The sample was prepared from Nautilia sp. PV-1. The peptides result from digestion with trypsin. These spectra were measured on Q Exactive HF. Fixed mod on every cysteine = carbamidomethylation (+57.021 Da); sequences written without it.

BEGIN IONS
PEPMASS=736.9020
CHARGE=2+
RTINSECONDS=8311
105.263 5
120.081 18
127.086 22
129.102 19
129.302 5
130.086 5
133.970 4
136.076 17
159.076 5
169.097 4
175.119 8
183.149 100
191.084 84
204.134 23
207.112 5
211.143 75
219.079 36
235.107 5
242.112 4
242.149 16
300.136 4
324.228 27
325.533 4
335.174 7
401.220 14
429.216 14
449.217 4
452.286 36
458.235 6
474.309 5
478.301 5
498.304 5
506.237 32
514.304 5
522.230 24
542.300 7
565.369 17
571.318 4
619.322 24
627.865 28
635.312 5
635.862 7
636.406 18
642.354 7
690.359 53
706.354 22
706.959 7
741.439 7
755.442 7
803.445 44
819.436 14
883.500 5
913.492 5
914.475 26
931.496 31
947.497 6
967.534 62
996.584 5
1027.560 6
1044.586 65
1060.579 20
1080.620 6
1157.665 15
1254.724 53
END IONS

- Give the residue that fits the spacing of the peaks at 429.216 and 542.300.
  The distance between the peaks is 113.084, which fits the residue mass of leucine or isoleucine (L/I), 113.084.

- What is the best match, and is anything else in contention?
  #1 M[+15.9949]APILQLALGNMGK (very strong)

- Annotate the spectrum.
  204.134 y2, 335.174 y3, 449.217 y4, 506.237 y5, 619.322 y6, 690.359 y7, 803.445 y8, 931.496 y9, 1044.586 y10, 1157.665 y11, 1254.724 y12, 627.865 y12 2+, 219.079 b2, 429.216 b4, 542.300 b5, 129.102 y1-H2O, 130.086 y1-NH3, 914.475 y9-NH3, 1027.560 y10-NH3, 478.301 b5-CH4SO, 191.084 a2, 401.220 a4, 514.304 a5, 169.097 int AP, 183.149 int PI-CO, 211.143 int PI, 242.149 int LQ, 324.228 int PIL, 452.286 int PILQ, 565.369 int PILQL, 636.406 int PILQLA

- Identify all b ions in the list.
  b2, b4 and b5.

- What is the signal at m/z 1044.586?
  m/z 1044.586: y10, the last 10 residues (LQLALGNMGK), charge 1+.